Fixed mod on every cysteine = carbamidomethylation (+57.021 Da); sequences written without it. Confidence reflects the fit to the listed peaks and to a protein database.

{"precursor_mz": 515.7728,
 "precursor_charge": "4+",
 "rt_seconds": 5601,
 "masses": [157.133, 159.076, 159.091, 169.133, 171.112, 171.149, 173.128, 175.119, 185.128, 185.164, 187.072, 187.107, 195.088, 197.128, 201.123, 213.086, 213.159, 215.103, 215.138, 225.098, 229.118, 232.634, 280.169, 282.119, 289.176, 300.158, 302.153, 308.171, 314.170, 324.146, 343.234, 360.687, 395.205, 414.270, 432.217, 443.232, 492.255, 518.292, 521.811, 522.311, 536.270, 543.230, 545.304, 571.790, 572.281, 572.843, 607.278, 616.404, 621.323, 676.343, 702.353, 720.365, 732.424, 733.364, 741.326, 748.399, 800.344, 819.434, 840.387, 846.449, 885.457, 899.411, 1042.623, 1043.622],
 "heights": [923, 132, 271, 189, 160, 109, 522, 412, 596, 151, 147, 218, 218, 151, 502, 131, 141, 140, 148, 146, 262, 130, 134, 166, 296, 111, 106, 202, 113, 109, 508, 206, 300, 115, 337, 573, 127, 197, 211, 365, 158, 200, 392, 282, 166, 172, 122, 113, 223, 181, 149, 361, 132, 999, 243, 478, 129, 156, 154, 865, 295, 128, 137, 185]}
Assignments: y_3 343.234 | y_4 414.270 | y_7 748.399 | y_8 885.457 | y_8^2 443.232 | y_9^2 536.270 | y_10^2 571.790 | y_11^2 621.323 | b_2 171.112 | b_3 308.171 | b_4 395.205 | b_5 492.255 | b_7 720.365 | b_7^2 360.687 | b_8 819.434 | b_7-18 702.353 | b_13-18^2 676.343 | b_14-18^2 733.364 | int GHS 282.119 | int DVV 314.170 | immonium W 159.091
Best hit: IGHSPLDVVAWHGNYAPVK
Assignment confidence: secure
Calculated mass: 2059.0639 Da; Share of listed intensity explained: 37%; Bond coverage: 12 of 18; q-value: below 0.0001; Protein's organism: Ruegeria pomeroyi

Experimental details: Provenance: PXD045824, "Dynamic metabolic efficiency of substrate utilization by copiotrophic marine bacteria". Species listed for the study: Alteromonas macleodii and Ruegeria pomeroyi DSS-3. Experimental condition: strain: DSS-3; material: cells; medium: acetate. Protease: trypsin. Source instrument: Orbitrap Fusion.